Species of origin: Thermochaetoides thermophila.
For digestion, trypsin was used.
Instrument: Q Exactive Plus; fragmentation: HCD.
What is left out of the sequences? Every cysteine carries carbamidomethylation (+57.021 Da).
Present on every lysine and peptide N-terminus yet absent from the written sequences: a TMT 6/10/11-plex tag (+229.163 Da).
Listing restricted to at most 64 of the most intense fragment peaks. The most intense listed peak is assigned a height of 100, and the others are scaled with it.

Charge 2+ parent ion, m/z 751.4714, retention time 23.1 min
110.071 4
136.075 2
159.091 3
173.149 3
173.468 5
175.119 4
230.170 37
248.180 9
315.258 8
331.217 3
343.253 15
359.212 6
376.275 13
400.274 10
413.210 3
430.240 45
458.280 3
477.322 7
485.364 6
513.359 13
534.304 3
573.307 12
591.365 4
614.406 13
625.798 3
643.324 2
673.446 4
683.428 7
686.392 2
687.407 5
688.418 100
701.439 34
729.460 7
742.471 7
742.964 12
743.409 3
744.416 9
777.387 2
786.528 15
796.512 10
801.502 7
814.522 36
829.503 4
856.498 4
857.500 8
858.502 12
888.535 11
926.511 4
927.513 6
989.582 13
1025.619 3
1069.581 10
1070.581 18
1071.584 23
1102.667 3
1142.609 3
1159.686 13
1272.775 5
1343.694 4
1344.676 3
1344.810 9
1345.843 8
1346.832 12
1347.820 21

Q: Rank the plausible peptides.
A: LGLTSIPNTK (confidence 99%)

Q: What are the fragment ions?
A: intact tag 230.170, a1 315.258, b1 343.253, y1 376.275, b2 400.274, y2 477.322, a3 485.364, b3 513.359, y3 591.365, b4 614.406, a5 673.446, b5-H2O 683.428, y4 688.418, b5 701.439, prec-H2O(2+) 742.471, a6 786.528, b6-H2O 796.512, y5 801.502, b6 814.522, y6 888.535, y7 989.582, b8 1025.619, y8 1102.667, y9 1159.686

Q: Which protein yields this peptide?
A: Ribosomal protein S8-like protein (CTHT_0055170, G0SBX8, Chaetomium thermophilum), residues 21 to 30.